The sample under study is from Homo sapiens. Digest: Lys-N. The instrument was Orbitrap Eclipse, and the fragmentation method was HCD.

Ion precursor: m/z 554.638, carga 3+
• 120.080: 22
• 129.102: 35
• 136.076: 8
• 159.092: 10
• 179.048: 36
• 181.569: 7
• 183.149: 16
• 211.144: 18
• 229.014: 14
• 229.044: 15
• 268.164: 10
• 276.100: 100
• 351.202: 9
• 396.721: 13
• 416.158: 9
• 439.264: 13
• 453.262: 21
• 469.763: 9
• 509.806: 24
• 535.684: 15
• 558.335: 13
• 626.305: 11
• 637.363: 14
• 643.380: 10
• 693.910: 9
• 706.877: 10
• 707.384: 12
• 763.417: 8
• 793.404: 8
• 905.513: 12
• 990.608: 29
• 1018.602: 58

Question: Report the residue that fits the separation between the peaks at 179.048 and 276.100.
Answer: The interval measures 97.052 and matches proline (P), residue mass 97.053.

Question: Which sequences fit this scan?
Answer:
* KPRESPPLLPLGTPC[Carbamidomethyl] (confidence 99%)

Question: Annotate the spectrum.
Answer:
mz,ion
179.048,y1
183.149,internal PL-CO
211.144,internal PL
268.164,internal PLG
276.100,y2
396.721,b7++
416.158,y4-H2O
453.262,b8++
509.806,b9++
558.335,b10++
626.305,y6-H2O
643.380,b12++
693.910,b13++
905.513,b8
990.608,a9
1018.602,b9

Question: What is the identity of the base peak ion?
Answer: Peak m/z 276.100 -> y2: the last 2 residues (PC), charge 1+.